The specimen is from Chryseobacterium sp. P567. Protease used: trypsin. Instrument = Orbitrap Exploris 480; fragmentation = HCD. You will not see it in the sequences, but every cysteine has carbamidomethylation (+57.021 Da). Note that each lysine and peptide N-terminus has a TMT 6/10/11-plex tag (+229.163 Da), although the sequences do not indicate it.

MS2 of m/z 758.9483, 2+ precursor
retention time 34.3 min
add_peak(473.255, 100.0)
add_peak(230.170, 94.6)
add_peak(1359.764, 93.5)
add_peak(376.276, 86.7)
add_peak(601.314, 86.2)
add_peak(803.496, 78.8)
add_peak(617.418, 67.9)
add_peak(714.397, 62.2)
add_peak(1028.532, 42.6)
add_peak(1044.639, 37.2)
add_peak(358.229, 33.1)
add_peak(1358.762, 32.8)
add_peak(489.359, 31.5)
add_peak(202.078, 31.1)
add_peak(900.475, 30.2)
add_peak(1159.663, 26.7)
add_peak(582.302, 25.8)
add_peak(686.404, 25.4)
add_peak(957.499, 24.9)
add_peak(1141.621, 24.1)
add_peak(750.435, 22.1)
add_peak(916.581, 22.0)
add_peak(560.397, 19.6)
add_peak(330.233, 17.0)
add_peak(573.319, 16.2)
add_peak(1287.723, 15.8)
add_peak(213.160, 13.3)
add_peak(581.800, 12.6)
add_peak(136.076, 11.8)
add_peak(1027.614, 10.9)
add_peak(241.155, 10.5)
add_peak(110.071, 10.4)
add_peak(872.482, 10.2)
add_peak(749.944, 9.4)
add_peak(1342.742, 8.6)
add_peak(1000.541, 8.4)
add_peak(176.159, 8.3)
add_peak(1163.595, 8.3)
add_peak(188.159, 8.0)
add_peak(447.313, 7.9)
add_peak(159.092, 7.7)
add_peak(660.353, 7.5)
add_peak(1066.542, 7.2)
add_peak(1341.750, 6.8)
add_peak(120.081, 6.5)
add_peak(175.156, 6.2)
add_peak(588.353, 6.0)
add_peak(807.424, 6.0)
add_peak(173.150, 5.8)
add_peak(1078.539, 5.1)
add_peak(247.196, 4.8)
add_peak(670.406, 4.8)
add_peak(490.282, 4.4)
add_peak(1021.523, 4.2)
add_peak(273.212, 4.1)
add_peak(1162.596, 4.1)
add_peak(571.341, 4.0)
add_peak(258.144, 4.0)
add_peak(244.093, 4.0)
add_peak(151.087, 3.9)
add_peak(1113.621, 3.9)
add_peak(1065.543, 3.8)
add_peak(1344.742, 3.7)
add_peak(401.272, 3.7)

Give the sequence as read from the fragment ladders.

Precursor neutral mass is 1515.882 Da (m/z 758.9483, charge state 2+).

Reading from the C-terminal end, the y series starts at water plus a proton (19.018):
y1 376.276: +357.258 = K(+229.16)
y2 489.359: +113.083 = L/I
y3 560.397: +71.038 = A
y4 617.418: +57.021 = G
y5 803.496: +186.078 = W
y6 916.581: +113.085 = L/I
y7 1044.639: +128.058 = Q
y8 1159.663: +115.024 = D
Beyond the last y ion, up to the whole peptide (MH+): 357.23 = Q with the terminal +229.16

Series: b; read from: N-terminus; start: a proton (1.007):
b1 358.229: +357.222 = Q with the terminal +229.16
b2 473.255: +115.026 = D
b3 601.314: +128.059 = Q
b4 714.397: +113.083 = L/I
b5 900.475: +186.078 = W
b6 957.499: +57.024 = G
b7 1028.532: +71.033 = A
b8 1141.621: +113.089 = L/I
Remainder from the last b ion to MH+ minus water: 357.26 = K(+229.16)

Result: QDQIWGAIK, 1515.882 Da (calculated). The mass differences alone cannot distinguish L from I.

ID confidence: secure
Peak assignments: 159.092 = W immonium | 230.170 = cleaved tag | 244.093 = internal DQ | 330.233 = a1 | 358.229 = b1 | 376.276 = y1 | 473.255 = b2 | 489.359 = y2 | 560.397 = y3 | 573.319 = a3 | 601.314 = b3 | 617.418 = y4 | 686.404 = a4 | 714.397 = b4 | 749.944 = parent-H2O 2+ | 750.435 = parent-NH3 2+ | 803.496 = y5 | 872.482 = a5 | 900.475 = b5 | 916.581 = y6 | 957.499 = b6 | 1000.541 = a7 | 1027.614 = y7-NH3 | 1028.532 = b7 | 1044.639 = y7 | 1113.621 = a8 | 1141.621 = b8 | 1159.663 = y8